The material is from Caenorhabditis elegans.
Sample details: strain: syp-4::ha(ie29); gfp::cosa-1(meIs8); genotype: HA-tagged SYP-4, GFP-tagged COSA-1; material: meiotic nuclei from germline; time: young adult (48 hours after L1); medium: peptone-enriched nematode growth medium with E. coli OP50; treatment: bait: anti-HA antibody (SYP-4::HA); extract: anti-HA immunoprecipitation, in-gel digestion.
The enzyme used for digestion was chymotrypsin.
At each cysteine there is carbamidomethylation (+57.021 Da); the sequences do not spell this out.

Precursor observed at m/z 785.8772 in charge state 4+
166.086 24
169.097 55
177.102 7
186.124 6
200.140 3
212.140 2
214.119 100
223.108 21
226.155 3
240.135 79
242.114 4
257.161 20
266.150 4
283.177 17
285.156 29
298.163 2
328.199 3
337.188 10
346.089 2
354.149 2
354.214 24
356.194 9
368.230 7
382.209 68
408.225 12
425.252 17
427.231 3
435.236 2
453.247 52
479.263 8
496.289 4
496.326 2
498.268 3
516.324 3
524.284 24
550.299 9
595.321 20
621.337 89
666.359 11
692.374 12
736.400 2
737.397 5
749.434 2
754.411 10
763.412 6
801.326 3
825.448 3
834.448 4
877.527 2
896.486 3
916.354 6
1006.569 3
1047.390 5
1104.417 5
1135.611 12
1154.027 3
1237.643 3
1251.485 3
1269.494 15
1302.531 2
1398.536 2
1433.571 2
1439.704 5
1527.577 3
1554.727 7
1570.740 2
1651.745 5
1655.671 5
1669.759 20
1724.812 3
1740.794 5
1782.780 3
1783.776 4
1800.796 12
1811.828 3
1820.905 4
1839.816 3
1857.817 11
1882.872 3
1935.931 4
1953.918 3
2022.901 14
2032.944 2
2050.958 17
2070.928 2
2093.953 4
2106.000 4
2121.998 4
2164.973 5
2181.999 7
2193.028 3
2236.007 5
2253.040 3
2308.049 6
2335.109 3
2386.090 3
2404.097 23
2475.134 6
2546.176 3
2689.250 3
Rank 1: AAAAPAAAAAPAAAAPAAKKEEPKEESDDDMGF
ID confidence: near certain
Also possible: -
Modified residues: none
Chemical formula: C134H210N36O49S
Error: +0.9 ppm
Explained intensity: 63%
Bond coverage: 21 of 32
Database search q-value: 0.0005
Protein's organism: Caenorhabditis elegans
Matched peaks:
| m/z | ion |
|---|---|
| 214.12 | b3 |
| 240.14 | int AAP |
| 382.21 | b5 |
| 169.10 | int AP |
| 453.25 | b6 |
| 285.16 | b4 |
| 354.21 | a5 |
| 166.09 | y1 |
| 524.28 | b7 |
| 2404.10 | y23 |
| 223.11 | y2 |
| 595.32 | b8 |
| 257.16 | a4 |
| 425.25 | a6 |
| 1269.49 | y11 |
| 2022.90 | y18 |
| 666.36 | b9 |
| 479.26 | int PAAAAP |
| 368.23 | int PAAK |
| 2475.13 | y24 |
| 186.12 | a3 |
| 2164.97 | y20 |
| 737.40 | b10 |
| 1655.67 | y14 |
| 2236.01 | y21 |
| 496.29 | a7 |
| 2093.95 | y19 |
| 1783.78 | y15 |
| 834.45 | b11 |
| 2546.18 | y25 |
| 1251.49 | y11-H2O |
| 200.14 | int AK |
| 2386.09 | y23-H2O |
| 1154.03 | y22^2 |
| 1527.58 | y13 |
| 226.16 | int PK |
| 354.15 | y3 |
| 435.24 | b6-H2O |
| 496.33 | int PAAKK |
| 346.09 | int DDD |
| 1570.74 | p^2 |
| 1398.54 | y12 |